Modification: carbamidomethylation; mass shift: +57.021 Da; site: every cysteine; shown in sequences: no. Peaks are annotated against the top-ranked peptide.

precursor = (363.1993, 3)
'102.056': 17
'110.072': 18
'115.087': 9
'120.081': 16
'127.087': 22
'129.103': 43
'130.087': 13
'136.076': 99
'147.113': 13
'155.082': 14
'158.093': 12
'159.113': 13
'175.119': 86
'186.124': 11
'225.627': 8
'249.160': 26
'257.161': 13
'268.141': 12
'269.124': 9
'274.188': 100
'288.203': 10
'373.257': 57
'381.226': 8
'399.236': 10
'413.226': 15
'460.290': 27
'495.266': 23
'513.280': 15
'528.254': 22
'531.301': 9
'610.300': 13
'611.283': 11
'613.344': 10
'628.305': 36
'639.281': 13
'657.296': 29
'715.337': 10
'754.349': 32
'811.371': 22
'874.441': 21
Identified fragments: 102.056 a1, 158.093 y1-NH3, 175.119 y1, 257.161 y2-NH3, 268.141 b2-H2O, 269.124 b2-NH3, 274.188 y2, 373.257 y3, 381.226 b3-H2O, 399.236 b3, 460.290 y4, 495.266 b4-H2O, 513.280 b4, 610.300 b5-H2O, 611.283 b5-NH3, 628.305 b5, 715.337 b6
Best match: ERLNDSVVR
Conf.: 0.99
PTMs: none; Formula: C44H78N16O16; Calculated monoisotopic mass: 1086.5782 Da; Mass error: -1.9 ppm; Bond coverage: 6 of 8; Protein: mitogen-activated protein kinase kinase (Tb11.02.4530, Q385A0); Residues: 206-214; Species: Trypanosoma brucei; Observed mass: 1086.576 Da

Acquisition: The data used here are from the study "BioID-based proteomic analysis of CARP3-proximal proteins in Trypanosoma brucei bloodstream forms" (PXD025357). Species of origin: Trypanosoma brucei. Experimental condition: material: cells; time: bloodstream form. Digestion: trypsin. Acquisition instrument: Q Exactive. Where isotope peaks gave a fragment's charge, it was converted to its singly charged m/z.